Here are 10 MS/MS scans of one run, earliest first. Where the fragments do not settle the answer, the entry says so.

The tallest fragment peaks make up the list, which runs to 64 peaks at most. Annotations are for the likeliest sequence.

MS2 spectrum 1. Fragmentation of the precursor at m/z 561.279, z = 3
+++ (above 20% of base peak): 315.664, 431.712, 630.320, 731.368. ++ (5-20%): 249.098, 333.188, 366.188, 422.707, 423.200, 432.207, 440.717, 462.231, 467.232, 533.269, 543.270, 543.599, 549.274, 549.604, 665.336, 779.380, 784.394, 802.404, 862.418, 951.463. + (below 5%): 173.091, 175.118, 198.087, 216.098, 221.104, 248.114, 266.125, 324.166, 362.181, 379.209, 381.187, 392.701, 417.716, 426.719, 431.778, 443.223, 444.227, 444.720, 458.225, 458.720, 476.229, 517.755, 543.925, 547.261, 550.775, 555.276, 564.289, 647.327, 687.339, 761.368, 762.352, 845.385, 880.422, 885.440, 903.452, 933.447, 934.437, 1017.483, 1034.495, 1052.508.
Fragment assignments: 175.12 is y1 +R, 333.19 is y3 +SA, 462.23 is y4 +E, 533.27 is y5 +A, 630.32 is y6 +P, 315.66 is y6^2+, 731.37 is y7 +T, 366.19 is y7^2+, 802.40 is y8 +A, 903.45 is y9 +T, 266.13 is b2 +QH, 379.21 is b3 +I, 564.29 is b5 +NA, 665.34 is b6 +T, 779.38 is b7 +N, 880.42 is b8 +T, 440.72 is b8^2+, 951.46 is b9 +A, 1052.51 is b10 +T, 784.39 is y8-H2O, 392.70 is y8-H2O^2+, 885.44 is y9-H2O, 443.22 is y9-H2O^2+, 550.78 is y11-H2O^2+, 248.11 is b2-H2O, 249.10 is b2-NH3, 362.18 is b3-NH3, 547.26 is b5-NH3, 647.33 is b6-H2O, 324.17 is b6-H2O^2+, 761.37 is b7-H2O, 762.35 is b7-NH3, 381.19 is b7-H2O^2+, 862.42 is b8-H2O, 431.71 is b8-H2O^2+, 432.21 is b8-NH3^2+, 933.45 is b9-H2O, 934.44 is b9-NH3, 467.23 is b9-H2O^2+, 1034.50 is b10-H2O, 517.76 is b10-H2O^2+, 555.28 is p-H2O^3+, 173.09 is internal-AT, 198.09 is internal-TN-H2O, 216.10 is internal-TN
Candidates:
- QHINATNTATPAESAR: 90%
Theoretical neutral mass: 1680.8180 Da
Backbone bonds with an ion: 12 of 15

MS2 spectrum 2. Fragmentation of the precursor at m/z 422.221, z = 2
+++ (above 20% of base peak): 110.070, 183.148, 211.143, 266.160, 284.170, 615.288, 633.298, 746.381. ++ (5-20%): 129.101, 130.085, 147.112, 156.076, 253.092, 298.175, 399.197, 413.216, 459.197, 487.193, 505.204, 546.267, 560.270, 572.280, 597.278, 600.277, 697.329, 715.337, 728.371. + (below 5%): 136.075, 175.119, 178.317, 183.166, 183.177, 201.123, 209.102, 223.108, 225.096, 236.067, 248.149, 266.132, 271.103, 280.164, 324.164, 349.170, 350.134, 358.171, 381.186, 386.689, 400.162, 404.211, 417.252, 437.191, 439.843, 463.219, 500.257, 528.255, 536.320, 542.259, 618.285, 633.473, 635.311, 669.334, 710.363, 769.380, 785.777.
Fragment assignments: none
Candidates: unknown

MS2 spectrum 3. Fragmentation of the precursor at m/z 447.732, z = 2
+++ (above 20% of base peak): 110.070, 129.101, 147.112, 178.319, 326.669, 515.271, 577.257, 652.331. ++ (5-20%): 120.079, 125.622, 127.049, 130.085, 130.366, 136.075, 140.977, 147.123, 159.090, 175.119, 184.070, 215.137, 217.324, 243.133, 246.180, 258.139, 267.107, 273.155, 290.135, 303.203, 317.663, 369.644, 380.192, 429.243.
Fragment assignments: none
Candidates: no peptide assigned

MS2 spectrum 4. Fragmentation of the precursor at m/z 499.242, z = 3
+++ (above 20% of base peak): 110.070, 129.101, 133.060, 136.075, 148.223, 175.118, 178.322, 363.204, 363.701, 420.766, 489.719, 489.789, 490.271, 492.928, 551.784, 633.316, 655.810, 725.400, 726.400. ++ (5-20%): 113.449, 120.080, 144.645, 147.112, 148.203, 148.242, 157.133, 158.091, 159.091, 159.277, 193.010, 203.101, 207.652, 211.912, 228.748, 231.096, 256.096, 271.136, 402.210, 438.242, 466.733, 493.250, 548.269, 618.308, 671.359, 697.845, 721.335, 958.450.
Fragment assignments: 175.12 is y1 +R, 402.21 is y8^2+, 466.73 is y9^2+ +E, 551.78 is y11^2+ +GL, 633.32 is y12^2+ +Y, 697.85 is y13^2+ +E, 231.10 is b2 +TE, 158.09 is y1-NH3, 671.36 is y6-H2O, 203.10 is a2, 136.08 is immonium Y
Candidates:
- TEYGLEGGSGVRDR: 90%
Theoretical neutral mass: 1494.7063 Da
Backbone bonds with an ion: 6 of 13
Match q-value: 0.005

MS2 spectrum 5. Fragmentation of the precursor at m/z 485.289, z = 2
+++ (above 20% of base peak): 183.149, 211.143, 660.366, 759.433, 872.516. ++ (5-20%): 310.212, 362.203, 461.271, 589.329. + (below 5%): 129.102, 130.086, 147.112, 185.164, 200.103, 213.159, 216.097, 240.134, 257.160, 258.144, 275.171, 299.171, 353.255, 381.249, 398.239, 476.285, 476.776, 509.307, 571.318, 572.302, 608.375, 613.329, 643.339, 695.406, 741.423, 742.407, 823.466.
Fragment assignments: 147.11 is y1 +K, 275.17 is y2 +Q, 362.20 is y3 +S, 461.27 is y4 +V, 589.33 is y5 +Q, 660.37 is y6 +A, 759.43 is y7 +V, 872.52 is y8 +L, 211.14 is b2 +PL, 310.21 is b3 +V, 381.25 is b4 +A, 509.31 is b5 +Q, 608.38 is b6 +V, 695.41 is b7 +S, 823.47 is b8 +Q, 129.10 is y1-H2O, 130.09 is y1-NH3, 257.16 is y2-H2O, 258.14 is y2-NH3, 571.32 is y5-H2O, 572.30 is y5-NH3, 643.34 is y6-NH3, 741.42 is y7-H2O, 742.41 is y7-NH3, 183.15 is a2, 353.26 is a4, 476.29 is p-H2O^2+, 476.78 is p-NH3^2+, 185.16 is internal-LV-CO, 200.10 is internal-AQ, 213.16 is internal-LV, 216.10 is internal-SQ, 299.17 is internal-VAQ, 398.24 is internal-VAQV
Candidates:
- PLVAQVSQK: 90%
Theoretical neutral mass: 968.5655 Da
Backbone bonds with an ion: 8 of 8

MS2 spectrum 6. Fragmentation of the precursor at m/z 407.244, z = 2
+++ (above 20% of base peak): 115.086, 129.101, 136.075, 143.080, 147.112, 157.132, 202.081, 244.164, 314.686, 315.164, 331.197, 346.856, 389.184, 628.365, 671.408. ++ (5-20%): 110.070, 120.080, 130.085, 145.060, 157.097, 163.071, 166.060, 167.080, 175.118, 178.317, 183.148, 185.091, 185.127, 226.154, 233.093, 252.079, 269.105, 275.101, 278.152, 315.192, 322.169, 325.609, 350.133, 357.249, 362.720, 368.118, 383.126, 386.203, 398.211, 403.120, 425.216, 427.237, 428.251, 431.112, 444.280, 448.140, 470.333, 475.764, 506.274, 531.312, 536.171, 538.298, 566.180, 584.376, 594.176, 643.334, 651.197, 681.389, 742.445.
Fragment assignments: 147.11 is y1 +K, 244.16 is y2 +P, 357.25 is y3 +L, 470.33 is y4 +L, 584.38 is y5 +N, 671.41 is y6 +S, 742.45 is y7 +A, 143.08 is b2 +AA, 129.10 is y1-H2O, 130.09 is y1-NH3, 226.15 is y2-H2O, 362.72 is y7-H2O^2+, 115.09 is a2, 315.16 is internal-SNL, 386.20 is internal-ASNL, 428.25 is internal-SNLL
Candidates:
- AASNLLPK: 99%
Theoretical neutral mass: 812.4756 Da
Backbone bonds with an ion: 7 of 7
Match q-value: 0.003

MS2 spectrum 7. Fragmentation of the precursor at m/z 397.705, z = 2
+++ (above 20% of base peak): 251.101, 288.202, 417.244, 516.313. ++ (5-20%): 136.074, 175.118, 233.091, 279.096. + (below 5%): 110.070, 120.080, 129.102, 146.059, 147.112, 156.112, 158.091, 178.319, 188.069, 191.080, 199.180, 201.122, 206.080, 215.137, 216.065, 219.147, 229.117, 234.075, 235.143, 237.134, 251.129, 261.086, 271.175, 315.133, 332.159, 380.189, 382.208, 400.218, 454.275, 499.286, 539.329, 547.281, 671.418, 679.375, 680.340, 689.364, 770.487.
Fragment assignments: none
Candidates: no reliable match

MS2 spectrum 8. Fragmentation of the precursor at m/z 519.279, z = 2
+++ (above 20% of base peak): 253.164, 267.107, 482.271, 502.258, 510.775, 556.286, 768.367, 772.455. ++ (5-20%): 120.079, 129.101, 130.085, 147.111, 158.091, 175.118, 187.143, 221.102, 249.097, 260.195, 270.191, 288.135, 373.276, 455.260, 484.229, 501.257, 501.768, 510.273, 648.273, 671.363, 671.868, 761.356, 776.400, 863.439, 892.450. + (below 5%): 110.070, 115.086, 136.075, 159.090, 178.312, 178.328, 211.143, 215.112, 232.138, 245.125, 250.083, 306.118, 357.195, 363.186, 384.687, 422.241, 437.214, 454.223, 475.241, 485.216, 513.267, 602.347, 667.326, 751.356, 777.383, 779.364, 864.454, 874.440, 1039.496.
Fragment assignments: none
Candidates: unassigned

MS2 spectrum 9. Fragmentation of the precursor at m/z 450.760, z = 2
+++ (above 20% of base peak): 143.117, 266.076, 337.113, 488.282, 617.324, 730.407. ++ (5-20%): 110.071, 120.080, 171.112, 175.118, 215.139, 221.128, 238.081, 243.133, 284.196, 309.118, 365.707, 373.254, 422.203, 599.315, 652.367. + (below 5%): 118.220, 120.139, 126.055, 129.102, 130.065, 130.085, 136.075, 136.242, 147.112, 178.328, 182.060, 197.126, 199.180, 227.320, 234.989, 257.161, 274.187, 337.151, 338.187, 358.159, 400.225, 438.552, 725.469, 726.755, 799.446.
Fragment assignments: 175.12 is y1 +R, 274.19 is y2 +V, 373.25 is y3 +V, 488.28 is y4 +D, 617.32 is y5 +E, 730.41 is y6 +I, 365.71 is y6^2+, 171.11 is b2 +GL, 284.20 is b3 +I, 257.16 is y2-NH3, 599.32 is y5-H2O, 143.12 is a2, 215.14 is internal-IE-CO, 243.13 is internal-IE, 358.16 is internal-IED
Candidates:
- GLIEDVVR: 95%
Theoretical neutral mass: 899.5076 Da
Backbone bonds with an ion: 6 of 7
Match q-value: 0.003

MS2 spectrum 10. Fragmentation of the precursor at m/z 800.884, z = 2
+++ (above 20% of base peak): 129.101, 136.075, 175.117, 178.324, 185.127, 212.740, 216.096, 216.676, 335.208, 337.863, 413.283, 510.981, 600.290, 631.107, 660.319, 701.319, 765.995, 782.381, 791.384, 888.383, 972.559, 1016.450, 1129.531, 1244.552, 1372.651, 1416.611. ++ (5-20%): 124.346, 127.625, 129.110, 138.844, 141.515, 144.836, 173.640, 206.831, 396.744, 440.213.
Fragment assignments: 175.12 is y1 +R, 660.32 is y5, 888.38 is y6 +C[+125.0477], 1016.45 is y7 +Q, 1129.53 is y8 +L, 1244.55 is y9 +D, 1416.61 is y11 +AT, 185.13 is b2 +LA
Candidates:
- LAATDLQC[+125.0477]DLQER: 99%
Theoretical neutral mass: 1599.7563 Da
Backbone bonds with an ion: 7 of 12
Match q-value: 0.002

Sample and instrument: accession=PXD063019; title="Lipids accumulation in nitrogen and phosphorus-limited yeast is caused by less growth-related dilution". The study's record names Yarrowia lipolytica and Rhodotorula toruloides. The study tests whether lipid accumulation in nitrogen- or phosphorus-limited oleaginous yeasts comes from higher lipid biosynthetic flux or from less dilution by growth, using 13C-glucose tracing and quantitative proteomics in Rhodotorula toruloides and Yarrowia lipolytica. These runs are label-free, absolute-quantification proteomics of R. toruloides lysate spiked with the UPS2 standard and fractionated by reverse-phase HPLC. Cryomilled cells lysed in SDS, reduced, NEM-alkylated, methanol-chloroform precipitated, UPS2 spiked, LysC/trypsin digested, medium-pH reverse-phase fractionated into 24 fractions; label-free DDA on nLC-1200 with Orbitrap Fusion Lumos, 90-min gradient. Sample details: strain: IFO0880; material: cells; method: label-free data-dependent acquisition, Orbitrap Fusion Lumos. The peptides result from digestion with trypsin. For these spectra the fragmentation method was HCD.